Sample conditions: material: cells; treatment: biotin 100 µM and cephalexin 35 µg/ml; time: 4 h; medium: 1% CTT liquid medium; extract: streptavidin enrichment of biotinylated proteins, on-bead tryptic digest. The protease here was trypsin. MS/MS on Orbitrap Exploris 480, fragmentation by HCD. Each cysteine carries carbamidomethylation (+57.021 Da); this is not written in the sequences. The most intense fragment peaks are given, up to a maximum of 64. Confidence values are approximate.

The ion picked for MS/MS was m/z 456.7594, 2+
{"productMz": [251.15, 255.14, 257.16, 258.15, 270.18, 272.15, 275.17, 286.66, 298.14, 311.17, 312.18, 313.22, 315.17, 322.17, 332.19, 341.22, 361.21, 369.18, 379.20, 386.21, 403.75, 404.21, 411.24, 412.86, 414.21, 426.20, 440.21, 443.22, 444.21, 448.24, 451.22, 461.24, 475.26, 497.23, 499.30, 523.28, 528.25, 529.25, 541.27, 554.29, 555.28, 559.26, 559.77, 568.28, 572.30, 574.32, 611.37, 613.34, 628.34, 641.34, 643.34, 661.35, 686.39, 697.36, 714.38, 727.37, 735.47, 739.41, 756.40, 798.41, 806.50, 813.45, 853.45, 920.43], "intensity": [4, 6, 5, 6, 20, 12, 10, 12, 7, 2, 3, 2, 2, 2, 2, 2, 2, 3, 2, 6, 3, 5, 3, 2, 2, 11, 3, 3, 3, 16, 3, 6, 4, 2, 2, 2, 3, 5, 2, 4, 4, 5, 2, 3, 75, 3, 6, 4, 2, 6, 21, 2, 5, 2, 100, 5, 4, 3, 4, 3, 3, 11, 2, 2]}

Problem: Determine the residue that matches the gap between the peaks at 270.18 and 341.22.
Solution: A gap of 71.04 fits alanine (A), residue mass 71.04.

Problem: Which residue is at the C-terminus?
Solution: Lysine [K].

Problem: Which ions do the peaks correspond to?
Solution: 275.17 y2 +QK | 475.26 y4 +AE | 572.30 y5 +P | 286.66 y5^2 | 643.34 y6 +A | 322.17 y6^2 | 714.38 y7 +A | 813.45 y8 +V | 270.18 b3 +VVA | 341.22 b4 +A | 257.16 y2-H2O | 258.15 y2-NH3 | 386.21 y3-H2O | 554.29 y5-H2O | 555.28 y5-NH3 | 313.22 a4 | 298.14 internal PAE | 311.17 internal AAPA | 369.18 internal APAE | 426.20 internal PAEQ

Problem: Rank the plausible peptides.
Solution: VVAAPAEQK, probability 0.99

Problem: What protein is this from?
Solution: Dihydrolipoamide acetyltransferase component of pyruvate dehydrogenase complex (BHS09_20760, A0AAE6G1K5), residues 163 to 171 (other genes whose proteins hold it: 1).